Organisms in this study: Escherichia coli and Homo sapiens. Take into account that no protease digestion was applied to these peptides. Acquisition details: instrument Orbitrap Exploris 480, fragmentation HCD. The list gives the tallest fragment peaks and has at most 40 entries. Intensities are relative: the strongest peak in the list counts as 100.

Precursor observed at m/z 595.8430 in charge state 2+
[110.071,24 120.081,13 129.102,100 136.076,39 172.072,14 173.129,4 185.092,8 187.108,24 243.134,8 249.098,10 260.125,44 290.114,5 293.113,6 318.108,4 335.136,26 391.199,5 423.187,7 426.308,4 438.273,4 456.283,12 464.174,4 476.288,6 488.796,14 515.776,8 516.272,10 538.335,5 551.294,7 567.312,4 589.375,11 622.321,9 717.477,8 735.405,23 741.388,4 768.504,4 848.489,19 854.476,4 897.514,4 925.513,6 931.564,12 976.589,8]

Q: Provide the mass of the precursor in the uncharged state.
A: First m/z − 1.00728, then × 2: 1189.671 Da.

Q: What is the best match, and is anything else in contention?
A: DVKIIKAYPSG
Confidence: very strong, 99%

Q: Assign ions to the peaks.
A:
ion	m/z
y3	260.125
y4	423.187
y6	622.321
y7	735.405
y8	848.489
y9	976.589
y9^2	488.796
y10^2	538.335
b4	456.283
b7	768.504
b8	931.564
b4-H2O	438.273
a2	187.108
internal PS	185.092
internal IIKA	426.308
internal IKAY	476.288
imm(Y)	136.076

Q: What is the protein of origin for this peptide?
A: Peptidyl-prolyl cis-trans isomerase-like 1 (PPIL1, Q9Y3C6, Homo sapiens), residues 156 to 166.

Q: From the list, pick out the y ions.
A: y3, y4, y6, y7, y8, y9 and y10.

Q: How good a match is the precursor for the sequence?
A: The calculated m/z equals 595.8426; accordingly, the error equals +0.6 ppm.